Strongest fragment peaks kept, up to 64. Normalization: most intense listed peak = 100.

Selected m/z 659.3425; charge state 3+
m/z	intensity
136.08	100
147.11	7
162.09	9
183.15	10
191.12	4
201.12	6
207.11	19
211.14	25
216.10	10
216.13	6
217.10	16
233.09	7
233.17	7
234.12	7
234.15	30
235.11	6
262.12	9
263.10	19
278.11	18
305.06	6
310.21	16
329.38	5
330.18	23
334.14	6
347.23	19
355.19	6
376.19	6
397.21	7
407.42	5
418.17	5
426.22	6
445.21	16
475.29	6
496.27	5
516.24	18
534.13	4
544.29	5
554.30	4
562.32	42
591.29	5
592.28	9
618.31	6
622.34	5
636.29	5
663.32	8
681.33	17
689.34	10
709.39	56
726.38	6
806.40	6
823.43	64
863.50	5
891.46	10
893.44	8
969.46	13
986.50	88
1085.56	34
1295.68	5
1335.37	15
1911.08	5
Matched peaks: {"immonium Y": 136.08, "y8": 986.50, "y7": 823.43, "y6": 709.39, "y5": 562.32, "y9": 1085.56, "y2": 234.15, "internal PL": 211.14, "b3-H2O": 330.18, "y3": 347.23, "a2": 207.11, "internal FD": 263.10, "internal YN": 278.11, "b6": 681.33, "b2-H2O": 217.10, "internal PLV": 310.21, "internal SQ": 216.10, "b8": 891.46, "internal PL-CO": 183.15, "b5-H2O": 592.28, "internal NF": 262.12, "b6-H2O": 663.32, "internal NF-CO": 234.12, "y1": 147.11, "internal DAPL": 397.21, "y7-NH3": 806.40, "internal LFD": 376.19, "y4": 475.29, "internal SL": 201.12, "y2-H2O": 216.13, "internal FDA": 334.14, "b2": 235.11}
Top hit: FSLFDAPLVYNFSQISK (firm)
PTMs: none
Calculated mass: 1975.0091 Da
Share of listed intensity explained: 78%
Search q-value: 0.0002
Measured neutral mass: 1975.006 Da

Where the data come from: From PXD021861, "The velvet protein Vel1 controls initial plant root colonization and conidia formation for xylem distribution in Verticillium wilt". Sample organism: Verticillium dahliae JR2. The sample: strain: JR2; material: mycelium; medium: potato dextrose medium; time: 72 h growth; extract: GFP-Trap affinity pull-down. Digestion: trypsin. These spectra were measured on Q Exactive HF. Peaks come from MaxQuant's processed lists, in which most multiply charged fragments are given as 1+.